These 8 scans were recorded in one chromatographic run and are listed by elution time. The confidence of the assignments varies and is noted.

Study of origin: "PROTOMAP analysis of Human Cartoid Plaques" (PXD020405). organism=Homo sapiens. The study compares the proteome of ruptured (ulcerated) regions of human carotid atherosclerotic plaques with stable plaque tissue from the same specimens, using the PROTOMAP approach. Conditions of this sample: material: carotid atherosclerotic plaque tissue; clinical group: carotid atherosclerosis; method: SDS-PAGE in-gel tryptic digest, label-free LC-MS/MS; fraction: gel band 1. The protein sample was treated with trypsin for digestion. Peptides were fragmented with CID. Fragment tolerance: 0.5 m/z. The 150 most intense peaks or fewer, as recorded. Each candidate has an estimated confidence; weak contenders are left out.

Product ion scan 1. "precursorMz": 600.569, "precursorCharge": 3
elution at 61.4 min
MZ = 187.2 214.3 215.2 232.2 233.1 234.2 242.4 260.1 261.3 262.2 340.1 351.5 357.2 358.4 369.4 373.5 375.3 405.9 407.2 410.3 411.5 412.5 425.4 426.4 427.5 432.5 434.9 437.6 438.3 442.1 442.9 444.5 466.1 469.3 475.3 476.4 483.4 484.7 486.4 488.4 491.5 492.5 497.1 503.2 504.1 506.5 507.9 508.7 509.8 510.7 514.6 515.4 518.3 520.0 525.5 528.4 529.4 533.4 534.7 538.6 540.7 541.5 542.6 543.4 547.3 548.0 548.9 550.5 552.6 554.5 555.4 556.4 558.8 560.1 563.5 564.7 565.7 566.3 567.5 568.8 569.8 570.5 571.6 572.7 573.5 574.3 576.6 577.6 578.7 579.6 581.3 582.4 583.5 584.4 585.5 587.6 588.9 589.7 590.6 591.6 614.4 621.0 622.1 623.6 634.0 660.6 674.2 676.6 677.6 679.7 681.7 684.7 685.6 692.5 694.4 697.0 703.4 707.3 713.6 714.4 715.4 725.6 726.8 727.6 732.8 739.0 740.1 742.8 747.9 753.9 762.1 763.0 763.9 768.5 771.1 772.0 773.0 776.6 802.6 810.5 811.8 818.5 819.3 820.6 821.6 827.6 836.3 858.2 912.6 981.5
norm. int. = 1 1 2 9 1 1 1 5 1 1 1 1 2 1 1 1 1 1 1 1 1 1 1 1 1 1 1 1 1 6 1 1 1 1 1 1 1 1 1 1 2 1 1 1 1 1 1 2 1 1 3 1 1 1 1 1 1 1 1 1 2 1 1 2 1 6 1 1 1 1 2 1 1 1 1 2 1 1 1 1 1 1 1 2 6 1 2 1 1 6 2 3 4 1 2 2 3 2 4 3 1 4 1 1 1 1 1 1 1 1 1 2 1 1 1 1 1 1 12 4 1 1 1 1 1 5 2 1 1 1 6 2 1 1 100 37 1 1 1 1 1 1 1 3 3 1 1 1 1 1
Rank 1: C[+57.0215]VN[+0.9840]GQC[+57.0215]VC[+57.0215]HEGFM[+15.9949]GK
Probability: 0.85
Could also be: C[+57.0215]VNGQ[+0.9840]C[+57.0215]VC[+57.0215]HEGFM[+15.9949]GK (prob. 0.10)
Localization is not certain.
Bond coverage: 7 of 14
Assigned peaks (top candidate): 232.2 (a2), 260.1 (b2), 491.5 (y8^2), 514.6 (y13^3), 543.4 (b5-17), 555.4 (y5), 556.4 (y5 M+1), 621.0 (y10^2), 684.7 (y6), 685.6 (y6 M+1), 713.6 (y12^2), 762.1 (y13-18^2), 771.1 (y13^2), 820.6 (y14^2)

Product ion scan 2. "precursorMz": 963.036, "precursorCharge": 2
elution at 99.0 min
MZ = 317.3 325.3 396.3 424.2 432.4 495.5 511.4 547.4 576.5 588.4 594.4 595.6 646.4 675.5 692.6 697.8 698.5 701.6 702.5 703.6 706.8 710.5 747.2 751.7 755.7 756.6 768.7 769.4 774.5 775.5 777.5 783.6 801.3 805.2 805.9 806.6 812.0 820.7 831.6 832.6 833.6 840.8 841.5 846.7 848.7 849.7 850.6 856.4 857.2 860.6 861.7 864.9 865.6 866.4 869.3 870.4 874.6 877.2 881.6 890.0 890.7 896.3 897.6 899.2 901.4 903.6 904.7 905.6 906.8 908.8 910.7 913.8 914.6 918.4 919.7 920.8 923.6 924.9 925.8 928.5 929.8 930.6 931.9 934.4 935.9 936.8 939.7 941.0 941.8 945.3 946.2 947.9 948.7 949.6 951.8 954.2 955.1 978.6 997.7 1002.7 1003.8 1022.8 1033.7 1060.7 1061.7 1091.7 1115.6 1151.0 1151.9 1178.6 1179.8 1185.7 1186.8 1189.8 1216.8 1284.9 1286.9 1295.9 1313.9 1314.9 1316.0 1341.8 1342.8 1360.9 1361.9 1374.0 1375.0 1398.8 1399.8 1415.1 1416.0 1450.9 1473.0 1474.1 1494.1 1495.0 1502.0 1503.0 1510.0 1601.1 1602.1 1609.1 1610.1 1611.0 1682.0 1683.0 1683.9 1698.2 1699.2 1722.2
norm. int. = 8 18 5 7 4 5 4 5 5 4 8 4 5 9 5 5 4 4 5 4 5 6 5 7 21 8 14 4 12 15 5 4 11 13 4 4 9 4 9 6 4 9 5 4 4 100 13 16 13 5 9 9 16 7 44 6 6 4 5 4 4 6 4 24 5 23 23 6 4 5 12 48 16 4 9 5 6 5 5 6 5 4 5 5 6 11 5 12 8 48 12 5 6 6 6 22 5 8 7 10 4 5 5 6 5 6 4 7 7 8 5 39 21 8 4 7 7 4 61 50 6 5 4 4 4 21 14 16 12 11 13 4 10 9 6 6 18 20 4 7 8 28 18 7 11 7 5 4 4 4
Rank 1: VPQVSTPTLVEVSRS[+27.9949]LGK
Probability: 0.50
Could also be: VPQVSTPTLVEVS[+27.9949]RSLGK (prob. 0.35)
Localization is not certain.
Assigned peaks (top candidate): 317.3 (y3), 325.3 (b3), 396.3 (a4), 432.4 (y4), 511.4 (b5), 588.4 (y5), 594.4 (b6-18), 675.5 (y6), 774.5 (y7), 801.3 (y15^2), 805.2 (b15^2), 861.7 (b16^2), 903.6 (y8), 913.8 (y17^2), 923.6 (b9), 954.2 (parent-18^2), 1002.7 (y9), 1003.8 (y9 M+1), 1022.8 (b10), 1216.8 (y11), 1295.9 (y12-18), 1313.9 (y12), 1314.9 (y12 M+1), 1415.1 (y13), 1494.1 (b14), 1495.0 (b14 M+1), 1502.0 (y14), 1503.0 (y14 M+1), 1601.1 (y15), 1602.1 (y15 M+1), 1609.1 (b15), 1610.1 (b15 M+1)

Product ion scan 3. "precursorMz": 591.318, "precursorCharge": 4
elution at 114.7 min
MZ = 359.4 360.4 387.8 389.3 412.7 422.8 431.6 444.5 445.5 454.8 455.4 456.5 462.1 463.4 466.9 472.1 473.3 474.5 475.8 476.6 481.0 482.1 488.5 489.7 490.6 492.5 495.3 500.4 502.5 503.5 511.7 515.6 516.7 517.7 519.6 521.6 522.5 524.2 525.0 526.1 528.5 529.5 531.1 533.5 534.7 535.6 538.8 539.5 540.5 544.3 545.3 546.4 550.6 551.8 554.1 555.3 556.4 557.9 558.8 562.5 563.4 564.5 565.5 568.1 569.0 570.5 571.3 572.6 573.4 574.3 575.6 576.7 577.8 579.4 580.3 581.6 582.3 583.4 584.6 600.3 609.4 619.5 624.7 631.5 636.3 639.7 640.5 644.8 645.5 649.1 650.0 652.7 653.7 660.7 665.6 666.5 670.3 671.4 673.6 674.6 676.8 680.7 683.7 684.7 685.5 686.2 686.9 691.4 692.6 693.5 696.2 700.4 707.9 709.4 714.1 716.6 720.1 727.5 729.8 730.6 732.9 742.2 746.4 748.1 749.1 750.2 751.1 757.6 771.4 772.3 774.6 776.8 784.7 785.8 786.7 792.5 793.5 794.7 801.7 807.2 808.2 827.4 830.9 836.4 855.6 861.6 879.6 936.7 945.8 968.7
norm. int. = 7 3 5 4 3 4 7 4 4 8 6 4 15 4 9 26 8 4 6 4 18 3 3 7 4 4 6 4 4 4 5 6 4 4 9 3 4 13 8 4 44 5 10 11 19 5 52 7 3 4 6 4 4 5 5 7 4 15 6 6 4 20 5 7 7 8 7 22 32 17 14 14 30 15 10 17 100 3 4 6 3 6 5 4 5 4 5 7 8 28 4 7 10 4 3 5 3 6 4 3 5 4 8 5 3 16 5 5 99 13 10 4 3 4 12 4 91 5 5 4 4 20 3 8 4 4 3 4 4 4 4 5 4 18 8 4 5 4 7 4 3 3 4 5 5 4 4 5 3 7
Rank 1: GFTTKGVTSVSQIFHSPDLAIR selected as M+1
Probability: 0.98
Bond coverage: 10 of 21 | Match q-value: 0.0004
Assigned peaks: 454.8 (y8^2), 462.1 (y12^3), 472.1 (y4), 473.3 (y4 M+1), 524.2 (y14^3 or b11-18^2), 528.5 (y9^2), 531.1 (b15^3), 533.5 (b11^2), 557.9 (y15^3), 649.1 (y11^2), 653.7 (b13^2), 686.2 (y19^3 or b20-18^3), 691.4 (b7), 692.6 (y12^2), 720.1 (y20^3), 742.2 (y13^2), 785.8 (y14^2)

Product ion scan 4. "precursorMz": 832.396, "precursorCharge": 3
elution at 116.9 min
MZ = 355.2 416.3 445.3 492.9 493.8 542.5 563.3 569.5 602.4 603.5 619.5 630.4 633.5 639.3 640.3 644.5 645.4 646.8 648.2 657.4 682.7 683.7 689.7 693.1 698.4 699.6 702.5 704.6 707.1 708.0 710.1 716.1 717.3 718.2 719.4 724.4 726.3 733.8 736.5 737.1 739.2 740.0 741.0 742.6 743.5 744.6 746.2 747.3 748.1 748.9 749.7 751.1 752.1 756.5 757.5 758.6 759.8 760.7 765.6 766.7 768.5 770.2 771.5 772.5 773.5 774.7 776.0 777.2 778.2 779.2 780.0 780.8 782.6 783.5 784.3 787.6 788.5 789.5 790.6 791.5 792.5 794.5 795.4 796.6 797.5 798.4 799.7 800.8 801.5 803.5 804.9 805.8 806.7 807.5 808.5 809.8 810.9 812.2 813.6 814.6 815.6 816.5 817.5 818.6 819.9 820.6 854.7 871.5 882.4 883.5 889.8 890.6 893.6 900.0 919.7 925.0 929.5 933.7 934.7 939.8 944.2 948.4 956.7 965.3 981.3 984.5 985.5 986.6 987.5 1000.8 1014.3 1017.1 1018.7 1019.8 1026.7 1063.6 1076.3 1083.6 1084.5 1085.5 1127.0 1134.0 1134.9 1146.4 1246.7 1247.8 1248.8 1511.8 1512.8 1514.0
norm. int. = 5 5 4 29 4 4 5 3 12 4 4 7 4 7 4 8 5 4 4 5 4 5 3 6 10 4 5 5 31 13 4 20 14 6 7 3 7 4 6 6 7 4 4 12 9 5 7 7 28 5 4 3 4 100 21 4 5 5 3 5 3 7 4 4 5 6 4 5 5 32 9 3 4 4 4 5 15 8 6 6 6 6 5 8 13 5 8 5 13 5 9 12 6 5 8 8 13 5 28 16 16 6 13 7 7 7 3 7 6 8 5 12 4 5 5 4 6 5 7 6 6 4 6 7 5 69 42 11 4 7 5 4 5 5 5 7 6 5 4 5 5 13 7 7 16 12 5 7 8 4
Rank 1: FNEEHIPDSPFVVPVAS[+27.9949]PSGDAR
Probability: 0.20
Could also be: FNEEHIPDSPFVVPVASPS[+27.9949]GDAR (prob. 0.15)
Localization is not certain.
Assigned peaks (top candidate): 492.9 (y10^2), 602.4 (y6), 603.5 (y6 M+1), 707.1 (b12^2), 756.5 (b13^2), 788.5 (y8), 789.5 (y8 M+1), 804.9 (b14^2), 984.5 (y10), 985.5 (y10 M+1), 1083.6 (y11), 1084.5 (y11 M+1), 1511.8 (b13), 1512.8 (b13 M+1)

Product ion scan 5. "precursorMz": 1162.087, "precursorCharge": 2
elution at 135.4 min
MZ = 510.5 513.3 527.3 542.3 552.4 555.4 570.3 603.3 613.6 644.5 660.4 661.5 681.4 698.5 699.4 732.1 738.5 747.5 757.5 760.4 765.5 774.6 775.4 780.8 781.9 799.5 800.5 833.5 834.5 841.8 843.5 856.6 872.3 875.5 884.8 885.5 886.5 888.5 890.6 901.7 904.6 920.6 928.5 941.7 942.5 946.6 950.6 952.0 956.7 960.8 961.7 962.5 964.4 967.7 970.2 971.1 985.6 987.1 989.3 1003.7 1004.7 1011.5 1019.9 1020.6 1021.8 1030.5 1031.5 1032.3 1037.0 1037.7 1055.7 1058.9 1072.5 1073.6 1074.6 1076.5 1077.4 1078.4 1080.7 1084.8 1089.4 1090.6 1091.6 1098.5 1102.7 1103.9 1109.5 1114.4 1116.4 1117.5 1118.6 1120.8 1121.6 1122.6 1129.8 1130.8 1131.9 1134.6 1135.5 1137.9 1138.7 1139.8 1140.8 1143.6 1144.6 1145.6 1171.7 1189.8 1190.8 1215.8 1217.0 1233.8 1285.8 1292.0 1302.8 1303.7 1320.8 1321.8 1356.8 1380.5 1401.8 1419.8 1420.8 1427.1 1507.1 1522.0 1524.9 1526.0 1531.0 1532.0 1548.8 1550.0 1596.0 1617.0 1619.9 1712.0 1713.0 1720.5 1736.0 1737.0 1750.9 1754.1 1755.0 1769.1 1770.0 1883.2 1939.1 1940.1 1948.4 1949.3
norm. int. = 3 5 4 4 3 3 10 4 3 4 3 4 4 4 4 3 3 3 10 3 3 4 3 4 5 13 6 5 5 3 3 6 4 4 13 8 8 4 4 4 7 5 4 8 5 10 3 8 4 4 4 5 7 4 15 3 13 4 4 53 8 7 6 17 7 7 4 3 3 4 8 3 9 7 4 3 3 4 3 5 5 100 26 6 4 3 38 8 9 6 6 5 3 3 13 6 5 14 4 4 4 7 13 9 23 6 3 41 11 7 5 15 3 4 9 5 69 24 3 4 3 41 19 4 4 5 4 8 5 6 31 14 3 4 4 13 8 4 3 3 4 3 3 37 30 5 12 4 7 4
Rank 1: GLITGIGYEVMVSGFTQGHQTK
Probability: 0.99
Bond coverage: 14 of 21 | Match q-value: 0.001
Assigned peaks: 513.3 (y4), 552.4 (y5-18), 555.4 (b6), 570.3 (y5), 681.4 (y6-17), 698.5 (y6), 747.5 (a8), 757.5 (b8-18), 799.5 (y7), 800.5 (y7 M+1), 886.5 (b9-18), 904.6 (b9), 946.6 (y8), 970.2 (y18^2), 985.6 (b10-18 or y9-18), 1003.7 (b10 or y9), 1020.6 (y19^2), 1090.6 (y10), 1091.6 (y10 M+1), 1134.6 (b11), 1135.5 (b11 M+1), 1171.7 (y11-18), 1189.8 (y11), 1190.8 (y11 M+1), 1215.8 (b12-18), 1233.8 (b12), 1302.8 (b13-18 or y12-18), 1320.8 (y12), 1321.8 (y12 M+1), 1401.8 (y13-18), 1419.8 (y13), 1420.8 (y13 M+1), 1524.9 (b15), 1548.8 (y14), 1550.0 (y14 M+1), 1712.0 (y15), 1713.0 (y15 M+1), 1736.0 (b17-18), 1750.9 (y16-18), 1769.1 (y16), 1770.0 (y16 M+1), 1939.1 (y18), 1940.1 (y18 M+1)

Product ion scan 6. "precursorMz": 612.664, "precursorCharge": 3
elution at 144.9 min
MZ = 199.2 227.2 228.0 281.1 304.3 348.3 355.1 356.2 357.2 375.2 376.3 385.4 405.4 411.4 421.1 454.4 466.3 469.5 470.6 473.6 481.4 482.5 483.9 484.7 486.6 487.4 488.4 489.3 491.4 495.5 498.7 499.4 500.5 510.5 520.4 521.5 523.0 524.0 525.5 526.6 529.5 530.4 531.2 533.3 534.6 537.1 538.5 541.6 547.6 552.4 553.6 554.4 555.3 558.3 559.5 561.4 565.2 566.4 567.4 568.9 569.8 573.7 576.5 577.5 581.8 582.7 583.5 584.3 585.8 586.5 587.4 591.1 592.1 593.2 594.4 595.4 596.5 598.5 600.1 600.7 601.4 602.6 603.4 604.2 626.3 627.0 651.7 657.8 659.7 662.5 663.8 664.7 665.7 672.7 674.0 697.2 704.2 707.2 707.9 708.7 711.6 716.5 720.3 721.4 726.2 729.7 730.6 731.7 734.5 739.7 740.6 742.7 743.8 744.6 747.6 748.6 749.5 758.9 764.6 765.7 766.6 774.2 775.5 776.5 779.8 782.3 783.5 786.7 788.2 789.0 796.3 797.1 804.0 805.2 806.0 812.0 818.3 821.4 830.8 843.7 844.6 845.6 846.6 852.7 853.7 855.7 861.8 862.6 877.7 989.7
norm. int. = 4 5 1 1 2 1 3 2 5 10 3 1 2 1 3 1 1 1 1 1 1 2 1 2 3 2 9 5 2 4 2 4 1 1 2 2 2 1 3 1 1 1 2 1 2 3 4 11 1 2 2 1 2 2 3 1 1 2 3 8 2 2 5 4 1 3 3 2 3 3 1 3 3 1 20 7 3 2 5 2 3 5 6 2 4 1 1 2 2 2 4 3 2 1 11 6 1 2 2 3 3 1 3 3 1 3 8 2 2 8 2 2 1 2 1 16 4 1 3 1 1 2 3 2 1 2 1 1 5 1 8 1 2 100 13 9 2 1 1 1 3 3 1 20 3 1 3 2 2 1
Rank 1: LIQEQHPEEELIKTK selected as M+1
Probability: 0.55
Could also be: LIQ[+0.9840]EQHPEEELIKTK (prob. 0.20); LIQEQ[+0.9840]HPEEELIKTK (prob. 0.05)
Assigned peaks (top candidate): 227.2 (b2), 375.2 (b6^2), 488.4 (b8^2), 594.4 (b5-18), 595.4 (b5-18 M+1), 602.6 (y5), 674.0 (b11^2), 730.6 (b12^2), 805.2 (y13^2), 852.7 (y14-18^2)

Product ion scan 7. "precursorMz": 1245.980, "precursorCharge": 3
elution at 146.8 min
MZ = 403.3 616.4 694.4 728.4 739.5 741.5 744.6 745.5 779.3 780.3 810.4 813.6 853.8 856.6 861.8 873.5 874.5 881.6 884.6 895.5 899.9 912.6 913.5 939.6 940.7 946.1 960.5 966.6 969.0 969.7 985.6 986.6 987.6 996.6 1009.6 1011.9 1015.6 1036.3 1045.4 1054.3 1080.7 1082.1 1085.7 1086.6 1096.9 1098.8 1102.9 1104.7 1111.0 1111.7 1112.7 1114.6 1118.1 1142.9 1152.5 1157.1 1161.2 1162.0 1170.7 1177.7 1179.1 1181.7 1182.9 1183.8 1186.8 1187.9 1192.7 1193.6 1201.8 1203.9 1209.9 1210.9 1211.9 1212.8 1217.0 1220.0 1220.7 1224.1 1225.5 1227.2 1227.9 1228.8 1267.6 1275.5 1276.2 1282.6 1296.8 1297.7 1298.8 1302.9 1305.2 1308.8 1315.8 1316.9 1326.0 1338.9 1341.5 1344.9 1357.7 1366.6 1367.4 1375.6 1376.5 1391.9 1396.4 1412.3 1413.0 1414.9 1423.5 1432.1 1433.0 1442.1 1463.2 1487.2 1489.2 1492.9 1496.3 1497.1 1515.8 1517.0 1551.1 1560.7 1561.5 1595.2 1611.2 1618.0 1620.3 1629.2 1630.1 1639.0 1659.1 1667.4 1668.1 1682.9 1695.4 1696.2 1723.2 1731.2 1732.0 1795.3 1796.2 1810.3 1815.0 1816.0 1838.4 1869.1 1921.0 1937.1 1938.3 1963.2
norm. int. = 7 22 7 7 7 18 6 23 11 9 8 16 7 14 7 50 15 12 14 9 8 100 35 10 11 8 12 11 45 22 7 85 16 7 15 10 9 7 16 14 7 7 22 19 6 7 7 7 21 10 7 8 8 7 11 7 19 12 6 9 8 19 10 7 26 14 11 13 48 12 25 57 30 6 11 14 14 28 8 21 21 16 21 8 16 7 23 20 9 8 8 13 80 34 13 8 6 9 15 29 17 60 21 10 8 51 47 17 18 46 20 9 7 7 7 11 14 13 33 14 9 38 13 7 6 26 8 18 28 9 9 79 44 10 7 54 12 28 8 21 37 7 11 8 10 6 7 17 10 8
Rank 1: VVEREEAVPEASPVTQ[+0.9840]AGASVITVETVIQENVGAQK
Probability: 0.65
Could also be: VVER[+0.9840]EEAVPEASPVTQAGASVITVETVIQENVGAQK (prob. 0.20)
Localization is not certain.
Assigned peaks (top candidate): 403.3 (y4), 616.4 (y6), 728.4 (y7-17), 745.5 (y7), 813.6 (b7), 873.5 (y8), 874.5 (y8 M+1), 895.5 (b8-17), 912.6 (b8), 913.5 (b8 M+1), 986.6 (y9), 987.6 (y9 M+1), 1009.6 (b9), 1085.7 (y10), 1086.6 (y10 M+1), 1162.0 (b23^2), 1186.8 (y11), 1187.9 (y11 M+1), 1220.7 (y24^2), 1296.8 (b12), 1315.8 (y12), 1316.9 (y12 M+1), 1375.6 (b27^2), 1413.0 (y28^2), 1414.9 (y13), 1423.5 (b28-18^2), 1432.1 (b28^2), 1492.9 (b14), 1496.3 (b29^2), 1515.8 (y14), 1517.0 (y14 M+1), 1560.7 (b30^2), 1618.0 (b31^2 or y32-18^2), 1667.4 (b32^2), 1696.2 (b33^2), 1815.0 (y17), 1816.0 (y17 M+1), 1869.1 (y18-17)

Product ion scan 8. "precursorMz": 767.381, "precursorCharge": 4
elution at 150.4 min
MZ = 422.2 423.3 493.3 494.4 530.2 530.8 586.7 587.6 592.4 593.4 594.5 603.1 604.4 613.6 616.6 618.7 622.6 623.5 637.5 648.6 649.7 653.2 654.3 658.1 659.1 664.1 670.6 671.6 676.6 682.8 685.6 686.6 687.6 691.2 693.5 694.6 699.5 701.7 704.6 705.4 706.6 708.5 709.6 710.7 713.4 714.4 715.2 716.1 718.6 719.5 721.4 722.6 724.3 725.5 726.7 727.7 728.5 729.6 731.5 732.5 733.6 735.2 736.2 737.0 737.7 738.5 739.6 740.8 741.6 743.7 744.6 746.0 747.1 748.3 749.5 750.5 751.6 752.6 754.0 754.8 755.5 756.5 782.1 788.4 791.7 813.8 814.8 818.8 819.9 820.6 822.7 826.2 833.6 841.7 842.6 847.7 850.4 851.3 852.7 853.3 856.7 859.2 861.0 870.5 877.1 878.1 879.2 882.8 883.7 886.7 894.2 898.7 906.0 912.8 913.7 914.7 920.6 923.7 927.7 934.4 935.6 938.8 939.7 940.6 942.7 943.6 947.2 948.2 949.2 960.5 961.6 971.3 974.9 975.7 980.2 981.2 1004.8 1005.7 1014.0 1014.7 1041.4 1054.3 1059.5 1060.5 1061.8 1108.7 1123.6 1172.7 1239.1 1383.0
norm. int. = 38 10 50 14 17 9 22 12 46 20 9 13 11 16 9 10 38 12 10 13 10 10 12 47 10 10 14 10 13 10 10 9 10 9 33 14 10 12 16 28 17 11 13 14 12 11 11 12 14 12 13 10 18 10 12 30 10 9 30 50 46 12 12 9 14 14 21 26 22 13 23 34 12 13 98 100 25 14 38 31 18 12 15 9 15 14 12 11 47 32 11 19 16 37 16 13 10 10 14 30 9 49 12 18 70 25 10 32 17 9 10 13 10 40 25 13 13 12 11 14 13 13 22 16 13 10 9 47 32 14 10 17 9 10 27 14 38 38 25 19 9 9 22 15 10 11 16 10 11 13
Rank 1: TEDSGLQTQVIAAATQC[+57.0215]ALSTSQLVAC[+71.0371]TK
Probability: 0.70
Assigned peaks: 422.2 (y3), 423.3 (y3 M+1), 493.3 (y4), 494.4 (y4 M+1), 592.4 (y5), 593.4 (y5 M+1), 693.5 (b14^2), 705.4 (y6), 731.5 (b7), 833.6 (y7), 841.7 (y15^2), 877.1 (y16^2), 912.8 (y17^2), 920.6 (y8), 923.7 (b18^2), 948.2 (y18^2), 960.5 (b9), 961.6 (b9 M+1), 980.2 (b19^2), 1004.8 (y19^2), 1054.3 (y20^2), 1059.5 (b10), 1060.5 (b10 M+1), 1108.7 (y10 or b22-18^2), 1172.7 (b11 or b23-18^2)